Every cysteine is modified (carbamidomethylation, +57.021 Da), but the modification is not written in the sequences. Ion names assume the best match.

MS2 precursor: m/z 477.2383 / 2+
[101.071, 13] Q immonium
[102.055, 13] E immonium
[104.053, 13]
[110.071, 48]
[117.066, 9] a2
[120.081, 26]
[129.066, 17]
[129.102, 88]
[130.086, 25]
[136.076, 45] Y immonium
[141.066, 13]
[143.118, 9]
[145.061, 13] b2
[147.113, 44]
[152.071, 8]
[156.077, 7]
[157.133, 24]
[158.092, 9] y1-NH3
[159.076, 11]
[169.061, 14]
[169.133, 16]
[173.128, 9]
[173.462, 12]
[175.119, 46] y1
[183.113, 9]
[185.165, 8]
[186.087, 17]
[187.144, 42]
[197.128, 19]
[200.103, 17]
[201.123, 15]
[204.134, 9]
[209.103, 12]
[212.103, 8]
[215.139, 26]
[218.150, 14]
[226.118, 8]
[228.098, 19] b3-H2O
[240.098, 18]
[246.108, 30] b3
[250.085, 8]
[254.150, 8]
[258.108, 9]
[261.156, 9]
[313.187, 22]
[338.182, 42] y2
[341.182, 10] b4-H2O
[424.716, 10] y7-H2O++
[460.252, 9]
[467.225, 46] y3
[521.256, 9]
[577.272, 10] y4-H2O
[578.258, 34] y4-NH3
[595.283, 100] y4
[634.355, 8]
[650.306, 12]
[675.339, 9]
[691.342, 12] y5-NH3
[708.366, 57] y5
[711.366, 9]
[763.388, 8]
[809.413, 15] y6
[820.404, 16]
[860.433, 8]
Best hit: SGTLQEYR (99%)
Precursor error: +0.7 ppm; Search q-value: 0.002; Residues whose order the peaks leave open: S1-G2

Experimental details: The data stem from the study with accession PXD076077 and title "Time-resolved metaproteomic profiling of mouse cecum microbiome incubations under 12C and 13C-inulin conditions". Digestion of the proteins employed trypsin. How were the spectra acquired? On Orbitrap Fusion, using HCD.